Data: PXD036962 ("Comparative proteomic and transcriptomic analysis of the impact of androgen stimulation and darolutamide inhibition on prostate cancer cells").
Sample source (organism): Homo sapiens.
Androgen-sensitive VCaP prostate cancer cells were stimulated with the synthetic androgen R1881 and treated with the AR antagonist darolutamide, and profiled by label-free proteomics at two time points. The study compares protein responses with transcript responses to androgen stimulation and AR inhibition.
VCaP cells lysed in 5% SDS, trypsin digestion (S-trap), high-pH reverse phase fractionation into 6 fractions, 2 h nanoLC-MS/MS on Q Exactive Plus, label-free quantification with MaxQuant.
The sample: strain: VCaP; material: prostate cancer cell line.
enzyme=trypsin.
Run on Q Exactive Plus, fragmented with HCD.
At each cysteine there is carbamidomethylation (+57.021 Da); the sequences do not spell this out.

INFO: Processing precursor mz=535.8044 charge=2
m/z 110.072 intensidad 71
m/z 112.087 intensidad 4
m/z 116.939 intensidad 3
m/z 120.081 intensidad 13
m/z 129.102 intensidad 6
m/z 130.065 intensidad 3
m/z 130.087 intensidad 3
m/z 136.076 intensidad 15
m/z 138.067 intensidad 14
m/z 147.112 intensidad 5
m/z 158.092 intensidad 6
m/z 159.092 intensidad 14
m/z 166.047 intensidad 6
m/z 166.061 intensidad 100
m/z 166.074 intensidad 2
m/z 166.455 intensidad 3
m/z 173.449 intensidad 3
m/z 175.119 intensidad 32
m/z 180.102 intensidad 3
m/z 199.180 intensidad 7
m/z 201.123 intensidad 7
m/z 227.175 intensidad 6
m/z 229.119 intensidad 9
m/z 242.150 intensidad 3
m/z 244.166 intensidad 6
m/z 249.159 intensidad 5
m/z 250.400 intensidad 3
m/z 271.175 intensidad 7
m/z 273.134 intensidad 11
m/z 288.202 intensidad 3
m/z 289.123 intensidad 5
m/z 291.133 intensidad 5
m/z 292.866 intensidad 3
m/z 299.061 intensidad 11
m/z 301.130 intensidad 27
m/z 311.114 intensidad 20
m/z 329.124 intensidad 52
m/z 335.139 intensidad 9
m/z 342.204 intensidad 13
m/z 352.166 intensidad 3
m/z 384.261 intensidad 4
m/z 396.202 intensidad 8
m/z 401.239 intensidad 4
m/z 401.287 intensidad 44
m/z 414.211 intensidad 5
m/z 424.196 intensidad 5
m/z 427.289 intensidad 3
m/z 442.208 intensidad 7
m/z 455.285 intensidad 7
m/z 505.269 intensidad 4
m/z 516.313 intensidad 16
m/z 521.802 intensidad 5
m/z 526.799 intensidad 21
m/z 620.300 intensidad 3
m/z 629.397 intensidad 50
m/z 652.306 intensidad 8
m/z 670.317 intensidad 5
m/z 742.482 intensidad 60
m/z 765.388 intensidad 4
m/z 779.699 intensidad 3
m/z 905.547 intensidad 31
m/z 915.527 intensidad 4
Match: (+27.99)-HYILDLLR
How sure: very likely
PTMs: formylation on the N-terminus
Chemical formula: C50H79N13O13
Mass error: +2.1 ppm
Share of listed intensity explained: 81%
Protein: Clustered mitochondria protein homolog (CLUH, O75153)
Position in protein: 561-568
Neutral mass: 1069.594 Da
Stretches of unproven order: none
Peak identities:
mz,ion
175.119,y1
288.202,y2
401.287,y3
516.313,y4
629.397,y5
742.482,y6
905.547,y7
166.061,b1
329.124,b2
442.208,b3
670.317,b5
158.092,y1-NH3
271.175,y2-NH3
384.261,y3-NH3
311.114,b2-H2O
424.196,b3-H2O
652.306,b5-H2O
765.388,b6-H2O
138.067,a1
301.130,a2
414.211,a3
526.799,parent-H2O++
199.180,internal IL-CO
201.123,internal LD-CO
227.175,internal IL
229.119,internal LD
342.204,internal ILD
455.285,internal ILDL
505.269,internal YILD
110.072,Imm-H
112.087,Imm-R-NH3
136.076,Imm-Y